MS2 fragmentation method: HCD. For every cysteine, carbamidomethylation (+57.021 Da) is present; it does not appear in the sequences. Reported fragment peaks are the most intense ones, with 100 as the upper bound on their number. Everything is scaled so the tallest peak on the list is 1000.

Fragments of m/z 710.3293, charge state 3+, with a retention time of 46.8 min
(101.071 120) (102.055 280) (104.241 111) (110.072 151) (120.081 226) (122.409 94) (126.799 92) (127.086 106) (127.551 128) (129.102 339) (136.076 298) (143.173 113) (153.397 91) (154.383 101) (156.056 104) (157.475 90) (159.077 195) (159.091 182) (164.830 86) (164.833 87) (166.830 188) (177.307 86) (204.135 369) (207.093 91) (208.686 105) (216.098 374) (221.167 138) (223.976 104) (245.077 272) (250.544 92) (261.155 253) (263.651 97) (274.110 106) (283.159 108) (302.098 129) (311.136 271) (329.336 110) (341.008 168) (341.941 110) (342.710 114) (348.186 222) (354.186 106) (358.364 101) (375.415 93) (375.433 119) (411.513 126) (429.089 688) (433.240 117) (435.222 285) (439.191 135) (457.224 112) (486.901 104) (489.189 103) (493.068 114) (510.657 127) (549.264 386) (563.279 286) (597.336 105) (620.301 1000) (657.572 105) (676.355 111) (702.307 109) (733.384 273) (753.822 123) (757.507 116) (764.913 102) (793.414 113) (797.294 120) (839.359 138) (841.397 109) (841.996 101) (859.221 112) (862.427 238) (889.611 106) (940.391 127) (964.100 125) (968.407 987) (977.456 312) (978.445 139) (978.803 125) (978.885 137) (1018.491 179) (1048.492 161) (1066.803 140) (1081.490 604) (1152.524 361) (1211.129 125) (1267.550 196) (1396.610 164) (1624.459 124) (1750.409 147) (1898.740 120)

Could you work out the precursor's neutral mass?
Neutral mass = 3 × (m/z − 1.00728) = 2127.966 Da.

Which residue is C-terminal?
That is glycine (G).

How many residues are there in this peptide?
20 amino acid residues.

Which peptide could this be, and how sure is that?
[-17.0265]-QAQQERDELADEIANSSGKG 99%

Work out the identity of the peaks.
101.07 -> imm(Q), 102.06 -> imm(E), 204.14 -> y2, 261.16 -> y3, 311.14 -> b3, 348.19 -> y4, 435.22 -> y5, 439.19 -> b4, 549.26 -> y6, 620.30 -> y7, 733.38 -> y8, 839.36 -> b7, 862.43 -> y9, 968.41 -> b8, 977.46 -> y10, 1048.49 -> y11, 1081.49 -> b9, 1152.52 -> b10, 1267.55 -> b11, 1396.61 -> b12

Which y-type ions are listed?
y2, y3, y4, y5, y6, y7, y8, y9, y10 and y11.